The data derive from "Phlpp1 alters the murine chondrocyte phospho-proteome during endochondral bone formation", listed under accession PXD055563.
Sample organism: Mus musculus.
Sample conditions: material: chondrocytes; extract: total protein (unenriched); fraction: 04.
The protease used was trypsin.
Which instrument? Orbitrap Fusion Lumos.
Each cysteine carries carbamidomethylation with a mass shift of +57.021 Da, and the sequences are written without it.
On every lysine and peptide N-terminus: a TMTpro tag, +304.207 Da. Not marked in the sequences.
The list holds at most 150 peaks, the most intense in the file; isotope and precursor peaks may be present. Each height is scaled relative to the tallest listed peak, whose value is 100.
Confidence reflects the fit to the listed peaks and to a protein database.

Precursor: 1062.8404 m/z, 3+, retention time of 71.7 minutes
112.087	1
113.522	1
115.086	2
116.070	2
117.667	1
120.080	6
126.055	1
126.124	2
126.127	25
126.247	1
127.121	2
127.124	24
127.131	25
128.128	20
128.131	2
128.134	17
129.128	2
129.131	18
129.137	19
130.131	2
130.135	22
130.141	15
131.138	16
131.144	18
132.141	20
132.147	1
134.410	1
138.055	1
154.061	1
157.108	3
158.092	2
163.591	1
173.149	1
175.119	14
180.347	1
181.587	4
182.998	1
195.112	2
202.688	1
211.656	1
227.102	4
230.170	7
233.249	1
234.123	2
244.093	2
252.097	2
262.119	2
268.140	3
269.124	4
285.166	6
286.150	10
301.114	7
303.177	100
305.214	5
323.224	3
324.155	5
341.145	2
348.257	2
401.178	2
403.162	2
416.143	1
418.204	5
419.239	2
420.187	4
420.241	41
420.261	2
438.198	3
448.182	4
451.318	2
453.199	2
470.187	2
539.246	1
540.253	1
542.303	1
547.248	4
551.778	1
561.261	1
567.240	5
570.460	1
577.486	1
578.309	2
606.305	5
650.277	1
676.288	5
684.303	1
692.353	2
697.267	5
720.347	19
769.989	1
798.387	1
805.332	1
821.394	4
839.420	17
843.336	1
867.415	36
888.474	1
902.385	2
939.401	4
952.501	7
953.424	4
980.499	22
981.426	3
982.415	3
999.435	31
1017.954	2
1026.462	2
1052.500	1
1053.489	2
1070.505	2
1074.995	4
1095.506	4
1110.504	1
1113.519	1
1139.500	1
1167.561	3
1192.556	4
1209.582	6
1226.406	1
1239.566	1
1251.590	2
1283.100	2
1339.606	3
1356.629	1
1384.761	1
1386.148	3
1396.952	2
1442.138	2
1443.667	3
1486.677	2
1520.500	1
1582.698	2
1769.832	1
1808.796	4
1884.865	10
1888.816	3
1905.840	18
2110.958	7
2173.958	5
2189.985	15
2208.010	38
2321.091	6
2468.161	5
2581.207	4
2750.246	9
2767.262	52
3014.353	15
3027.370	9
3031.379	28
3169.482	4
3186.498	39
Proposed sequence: NGENFIPPENETQGSLRPPEEEDQR
Confidence: very likely
Close rivals: none close
Chemical formula: C128[13C]7H209N37[15N]2O50; Monoisotopic mass: 3185.5186 Da; Precursor mass error: -6.0 ppm; Intensity explained: 55%; Bond coverage: 14 of 24; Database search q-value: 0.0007; Protein: Nestin (Nes, Q6P5H2); Protein positions: 924-948; Measured neutral mass: 3185.499 Da
Fragment ions: {"112.087": "imm. R-NH3", "120.080": "imm. F", "126.124": "reporter ion", "126.127": "reporter ion", "127.121": "reporter ion", "127.124": "reporter ion", "127.131": "reporter ion", "128.128": "reporter ion", "128.131": "reporter ion", "128.134": "reporter ion", "129.128": "reporter ion", "129.131": "reporter ion", "129.137": "reporter ion", "130.131": "reporter ion", "130.135": "reporter ion", "130.141": "reporter ion", "131.138": "reporter ion", "131.144": "reporter ion", "132.141": "reporter ion", "132.147": "reporter ion", "157.108": "y1-H2O", "158.092": "y1-NH3", "175.119": "y1", "285.166": "y2-H2O", "286.150": "y2-NH3", "301.114": "GEN internal", "303.177": "y2", "305.214": "whole tag", "324.155": "PPE internal", "341.145": "PEN internal", "401.178": "y3-NH3", "418.204": "y3", "438.198": "PPEN internal", "448.182": "GENF internal", "453.199": "PPEE internal", "470.187": "PENE internal", "547.248": "y4", "567.240": "PPENE internal", "676.288": "y5", "697.267": "PPEEED internal", "805.332": "y6", "821.394": "y14++", "902.385": "y7", "981.426": "y8-H2O", "982.415": "y8-NH3", "999.435": "y8", "1095.506": "y19-H2O++", "1251.590": "y10-NH3", "1283.100": "y22-NH3++", "1884.865": "y16", "2110.958": "y18", "2189.985": "y19-H2O", "2208.010": "y19", "2321.091": "y20", "2468.161": "y21", "2750.246": "y24-H2O"}